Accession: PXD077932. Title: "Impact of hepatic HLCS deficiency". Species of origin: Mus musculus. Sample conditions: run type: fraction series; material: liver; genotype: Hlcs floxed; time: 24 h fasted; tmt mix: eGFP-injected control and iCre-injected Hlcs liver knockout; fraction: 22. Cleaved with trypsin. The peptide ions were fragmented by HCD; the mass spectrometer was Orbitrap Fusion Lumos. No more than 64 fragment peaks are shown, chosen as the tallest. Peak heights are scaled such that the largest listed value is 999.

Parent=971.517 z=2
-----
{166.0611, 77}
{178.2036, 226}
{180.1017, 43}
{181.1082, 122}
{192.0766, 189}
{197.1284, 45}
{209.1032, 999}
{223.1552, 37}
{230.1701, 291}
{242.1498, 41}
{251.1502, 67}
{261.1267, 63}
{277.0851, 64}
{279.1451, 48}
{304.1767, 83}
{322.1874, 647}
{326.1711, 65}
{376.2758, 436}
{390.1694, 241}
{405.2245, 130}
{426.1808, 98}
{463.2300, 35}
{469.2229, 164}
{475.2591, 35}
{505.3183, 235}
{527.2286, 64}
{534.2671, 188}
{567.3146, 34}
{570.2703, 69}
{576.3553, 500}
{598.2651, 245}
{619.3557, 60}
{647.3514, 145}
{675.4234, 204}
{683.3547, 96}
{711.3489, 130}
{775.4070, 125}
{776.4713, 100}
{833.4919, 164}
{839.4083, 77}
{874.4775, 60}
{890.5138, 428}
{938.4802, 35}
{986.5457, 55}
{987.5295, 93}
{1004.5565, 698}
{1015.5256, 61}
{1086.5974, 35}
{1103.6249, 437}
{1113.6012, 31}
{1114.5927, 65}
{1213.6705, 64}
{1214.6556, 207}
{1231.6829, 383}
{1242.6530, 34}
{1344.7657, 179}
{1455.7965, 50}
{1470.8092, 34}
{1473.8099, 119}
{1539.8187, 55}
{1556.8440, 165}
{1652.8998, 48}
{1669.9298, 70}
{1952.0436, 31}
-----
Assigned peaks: 181.1082 is a2 | 209.1032 is b2 | 223.1552 is internal HL-CO | 230.1701 is tag ion | 242.1498 is internal IQ | 251.1502 is internal HL | 261.1267 is internal LM(ox) | 277.0851 is internal M(ox)E | 304.1767 is b3-H2O | 322.1874 is b3 | 376.2758 is y1 | 390.1694 is internal LM(ox)E | 405.2245 is b4-CH4SO | 469.2229 is b4 | 505.3183 is y2 | 527.2286 is internal HLM(ox)E | 534.2671 is b5-CH4SO | 570.2703 is a5 | 576.3553 is y3 | 598.2651 is b5 | 647.3514 is b6-CH4SO | 675.4234 is y4 | 683.3547 is a6 | 711.3489 is b6 | 775.4070 is b7-CH4SO | 776.4713 is y5 | 833.4919 is y6 | 839.4083 is b7 | 874.4775 is b8-CH4SO | 890.5138 is y7 | 938.4802 is b8 | 986.5457 is y8-H2O | 987.5295 is y8-NH3 | 1004.5565 is y8 | 1086.5974 is y9-NH3 | 1103.6249 is y9 | 1213.6705 is y10-H2O | 1214.6556 is y10-NH3 | 1231.6829 is y10 | 1344.7657 is y11 | 1455.7965 is y12-H2O | 1473.8099 is y12 | 1556.8440 is y13-CH4SO | 1669.9298 is y14-CH4SO
Interpretation: AHLM(ox)EIQVNGGTVAEK(tmt)
ID confidence: firm
Alternative assignments: none in contention
Modified residues: oxidation on M4 and a TMT 6/10/11-plex tag on K16; Formula: C80[13C]4H141N22[15N]O27S; Cleavages seen: 14 of 15; Protein match: Large ribosomal subunit protein uL3 (Rpl3, P27659); Position in protein: 178-193; Organism: Mus musculus; Measured neutral mass: 1941.019 Da; Order not fixed by the main ion series: A1-H2